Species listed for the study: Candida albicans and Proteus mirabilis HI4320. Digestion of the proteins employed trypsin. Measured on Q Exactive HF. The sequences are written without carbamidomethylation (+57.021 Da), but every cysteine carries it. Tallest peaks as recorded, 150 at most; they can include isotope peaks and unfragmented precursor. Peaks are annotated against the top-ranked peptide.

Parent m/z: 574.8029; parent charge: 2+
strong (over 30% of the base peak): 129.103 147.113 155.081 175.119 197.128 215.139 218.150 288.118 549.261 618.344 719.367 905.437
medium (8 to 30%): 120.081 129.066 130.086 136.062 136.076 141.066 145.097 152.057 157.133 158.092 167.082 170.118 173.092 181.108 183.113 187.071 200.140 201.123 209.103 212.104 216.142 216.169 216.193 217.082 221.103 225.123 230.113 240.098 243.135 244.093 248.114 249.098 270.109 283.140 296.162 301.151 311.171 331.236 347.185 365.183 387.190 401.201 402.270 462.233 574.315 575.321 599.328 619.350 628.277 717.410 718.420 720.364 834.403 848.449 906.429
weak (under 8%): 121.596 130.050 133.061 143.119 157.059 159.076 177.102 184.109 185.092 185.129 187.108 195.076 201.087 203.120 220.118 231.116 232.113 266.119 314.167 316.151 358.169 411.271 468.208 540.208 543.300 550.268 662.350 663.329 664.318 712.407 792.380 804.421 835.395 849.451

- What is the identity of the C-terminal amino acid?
  That is lysine (K).

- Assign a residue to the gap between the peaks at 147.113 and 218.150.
  The gap comes to 71.037. The residue that fits is alanine (A), residue mass 71.037.

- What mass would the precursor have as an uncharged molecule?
  Take the m/z, subtract 1.00728, multiply what remains by 2, and you get 1147.591 Da.

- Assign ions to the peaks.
  147.11  y1 +K
218.15  y2 +A
331.24  y3 +I
402.27  y4 +A
618.34  y6 +SE
717.41  y7 +V
848.45  y8 +M
173.09  b2 +AT
301.15  b3 +Q
129.10  y1-H2O
130.09  y1-NH3
200.14  y2-H2O
201.12  y2-NH3
155.08  b2-H2O
283.14  b3-H2O
145.10  a2
270.11  int. SEA-H2O
288.12  int. SEA
316.15  int. VSE
387.19  int. VSEA
401.20  int. SEAI
619.35  y6 isotope
718.42  y7 isotope
849.45  y8 isotope

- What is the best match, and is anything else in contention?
  ATQMVSEAIAK, probability 99%
Probable co-eluting peptide: EIADGLSSAER (2+, m/z 574.28): y1 175.12, b2 243.14, y4 462.23, y5 549.26, y6 662.35, y7 719.37